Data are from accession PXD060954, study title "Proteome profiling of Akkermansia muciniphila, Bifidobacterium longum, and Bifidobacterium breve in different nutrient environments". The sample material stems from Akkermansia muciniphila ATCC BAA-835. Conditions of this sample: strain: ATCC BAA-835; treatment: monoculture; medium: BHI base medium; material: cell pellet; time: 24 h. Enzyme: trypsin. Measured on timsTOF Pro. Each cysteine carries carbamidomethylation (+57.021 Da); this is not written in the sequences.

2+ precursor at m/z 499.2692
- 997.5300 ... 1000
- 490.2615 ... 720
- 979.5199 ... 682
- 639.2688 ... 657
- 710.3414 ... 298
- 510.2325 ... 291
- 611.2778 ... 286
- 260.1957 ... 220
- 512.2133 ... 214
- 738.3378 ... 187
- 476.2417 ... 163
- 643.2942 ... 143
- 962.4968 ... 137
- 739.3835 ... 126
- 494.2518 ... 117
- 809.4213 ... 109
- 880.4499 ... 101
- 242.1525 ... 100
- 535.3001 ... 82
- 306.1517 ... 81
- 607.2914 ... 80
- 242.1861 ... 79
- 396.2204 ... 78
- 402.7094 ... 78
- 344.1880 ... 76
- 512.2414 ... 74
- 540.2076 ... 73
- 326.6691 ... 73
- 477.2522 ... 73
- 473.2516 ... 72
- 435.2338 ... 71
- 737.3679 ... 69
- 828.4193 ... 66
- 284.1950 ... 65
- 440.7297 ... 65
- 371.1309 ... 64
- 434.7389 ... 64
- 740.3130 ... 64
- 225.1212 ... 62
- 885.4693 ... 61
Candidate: VAALMEVLK + an aluminium ion in place of three protons (+23.958 Da) (site open)
Confidence in the match: 0.90
Precursor neutral mass: 996.524 Da
Identified fragments:
260.1957,y_2
643.2942,y_5
242.1525,b_3
639.2688,b_6
738.3378,b_7
242.1861,y_2-H2O
494.2518,y_4-H2O
809.4213,y_7-H2O
880.4499,y_8-H2O
440.7297,y_8-H2O++
611.2778,a_6
710.3414,a_7
490.2615,precursor-H2O++
997.5300,precursor